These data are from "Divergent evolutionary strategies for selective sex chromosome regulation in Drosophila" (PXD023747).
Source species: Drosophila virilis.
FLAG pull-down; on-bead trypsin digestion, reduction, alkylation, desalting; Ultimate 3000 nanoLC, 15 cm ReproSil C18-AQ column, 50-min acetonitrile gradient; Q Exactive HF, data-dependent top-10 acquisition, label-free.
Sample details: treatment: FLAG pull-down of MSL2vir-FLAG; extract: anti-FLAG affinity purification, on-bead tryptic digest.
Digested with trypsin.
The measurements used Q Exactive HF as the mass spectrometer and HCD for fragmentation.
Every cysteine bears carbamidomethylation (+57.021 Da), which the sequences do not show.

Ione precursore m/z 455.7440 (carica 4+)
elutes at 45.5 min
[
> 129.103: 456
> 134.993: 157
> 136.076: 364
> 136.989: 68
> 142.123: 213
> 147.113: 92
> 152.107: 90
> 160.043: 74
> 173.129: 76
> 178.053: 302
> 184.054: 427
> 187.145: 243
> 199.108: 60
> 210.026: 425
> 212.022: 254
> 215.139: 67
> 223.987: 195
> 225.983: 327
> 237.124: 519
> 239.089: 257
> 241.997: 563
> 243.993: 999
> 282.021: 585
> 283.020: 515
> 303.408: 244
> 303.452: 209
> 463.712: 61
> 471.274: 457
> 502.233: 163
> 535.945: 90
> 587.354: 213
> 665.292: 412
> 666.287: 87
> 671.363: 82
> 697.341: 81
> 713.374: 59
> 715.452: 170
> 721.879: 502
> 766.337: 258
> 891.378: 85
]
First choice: LTYTERDPEKLQQAK (confidence 0.99)
Theoretical neutral mass: 1818.9476 Da; Mass error: -0.4 ppm; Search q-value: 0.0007
Interpreted peaks:
mz,ion
129.103,y1-H2O
136.076,imm. Y
147.113,y1
187.145,a2
215.139,b2
471.274,y8 2+
535.945,y13 3+
587.354,y5
671.363,y11 2+
713.374,y12-NH3 2+
715.452,y6
721.879,y12 2+